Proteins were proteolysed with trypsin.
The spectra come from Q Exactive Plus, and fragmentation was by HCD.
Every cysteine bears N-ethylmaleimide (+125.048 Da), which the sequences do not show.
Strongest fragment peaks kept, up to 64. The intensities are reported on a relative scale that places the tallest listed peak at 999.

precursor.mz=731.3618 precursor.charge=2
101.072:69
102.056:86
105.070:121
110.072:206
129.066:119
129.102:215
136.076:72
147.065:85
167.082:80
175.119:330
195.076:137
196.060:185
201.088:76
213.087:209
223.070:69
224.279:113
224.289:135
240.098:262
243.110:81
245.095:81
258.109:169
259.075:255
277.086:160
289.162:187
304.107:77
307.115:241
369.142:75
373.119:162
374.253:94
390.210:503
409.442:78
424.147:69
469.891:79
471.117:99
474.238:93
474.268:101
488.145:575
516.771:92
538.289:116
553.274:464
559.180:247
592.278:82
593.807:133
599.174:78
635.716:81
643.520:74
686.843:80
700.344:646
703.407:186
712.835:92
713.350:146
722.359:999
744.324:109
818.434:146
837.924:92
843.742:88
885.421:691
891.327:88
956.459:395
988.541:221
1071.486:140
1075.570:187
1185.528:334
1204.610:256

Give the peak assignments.
immonium Q = 101.072 | a1+ = 102.056 | y1+ = 175.119 | b2-H2O+ = 240.098 | b2+ = 258.109 | b3-H2O+ = 369.142 | y3+ = 374.253 | y10++ = 538.289 | y11-H2O++ = 593.807 | y6+ = 703.407 | precursor-H2O++ = 722.359 | y7+ = 818.434 | y9+ = 988.541 | y10+ = 1075.570 | y11+ = 1204.610

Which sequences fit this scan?
EQESGLDSELAKR 0.99
Likely also present: EM[+15.9949]NDAGQFYTNR, charge 2, m/z 731.31; its peaks: b2+ = 277.086 | y2+ = 289.162 | y3+ = 390.210 | y4+ = 553.274 | y5+ = 700.344 | y7+ = 885.421 | y8+ = 956.459 | y9+ = 1071.486 | y10+ = 1185.528